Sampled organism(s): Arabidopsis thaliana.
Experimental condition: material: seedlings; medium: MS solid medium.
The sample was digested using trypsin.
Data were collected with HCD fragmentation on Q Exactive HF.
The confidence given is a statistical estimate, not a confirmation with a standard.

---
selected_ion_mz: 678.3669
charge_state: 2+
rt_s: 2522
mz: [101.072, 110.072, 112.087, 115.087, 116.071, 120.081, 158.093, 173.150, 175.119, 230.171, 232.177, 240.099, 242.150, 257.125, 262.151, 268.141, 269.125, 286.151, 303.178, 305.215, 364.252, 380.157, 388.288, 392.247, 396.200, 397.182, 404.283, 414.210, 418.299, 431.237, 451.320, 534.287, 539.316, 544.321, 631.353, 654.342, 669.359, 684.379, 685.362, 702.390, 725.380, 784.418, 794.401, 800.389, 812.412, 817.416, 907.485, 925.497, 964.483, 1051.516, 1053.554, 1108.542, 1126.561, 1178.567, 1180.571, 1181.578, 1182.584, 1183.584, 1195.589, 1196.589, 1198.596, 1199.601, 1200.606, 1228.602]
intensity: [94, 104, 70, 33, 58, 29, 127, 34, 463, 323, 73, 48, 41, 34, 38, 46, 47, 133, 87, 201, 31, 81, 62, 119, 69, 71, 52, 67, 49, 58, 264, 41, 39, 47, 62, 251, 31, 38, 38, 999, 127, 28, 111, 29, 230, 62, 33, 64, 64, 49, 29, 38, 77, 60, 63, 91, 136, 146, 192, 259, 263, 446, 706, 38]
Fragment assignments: 175.119 [y(1) +R], 303.178 [y(2) +Q], 431.237 [y(3) +Q], 544.321 [y(4) +L], 631.353 [y(5) +S], 702.390 [y(6) +A], 817.416 [y(7) +D], 964.483 [y(8) +F], 392.247 [b(1) +[TMTpro]-S], 539.316 [b(2) +F], 654.342 [b(3) +D], 725.380 [b(4) +A], 812.412 [b(5) +S], 925.497 [b(6) +L], 1053.554 [b(7) +Q], 158.093 [y(1)-NH3], 286.151 [y(2)-NH3], 414.210 [y(3)-NH3], 684.379 [y(6)-H2O], 685.362 [y(6)-NH3], 800.389 [y(7)-NH3], 794.401 [b(5)-H2O], 907.485 [b(6)-H2O], 364.252 [a(1)], 784.418 [a(5)], 669.359 [p-H2O²⁺], 242.150 [LQ internal], 257.125 [QQ internal], 101.072 [immonium Q], 112.087 [immonium R-NH3], 120.081 [immonium F], 305.215 [tag ion]
Peptide: [TMTpro]-SFDASLQQR
Posterior probability: 0.99
Runners-up: n/a
PTMs: a TMTpro tag on the N-terminus | Chemical formula: C52[13C]7H95N15[15N]2O19 | Monoisotopic mass: 1354.7166 Da | Bonds covered: 8 of 8 | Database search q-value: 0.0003 | Observed mass: 1354.719 Da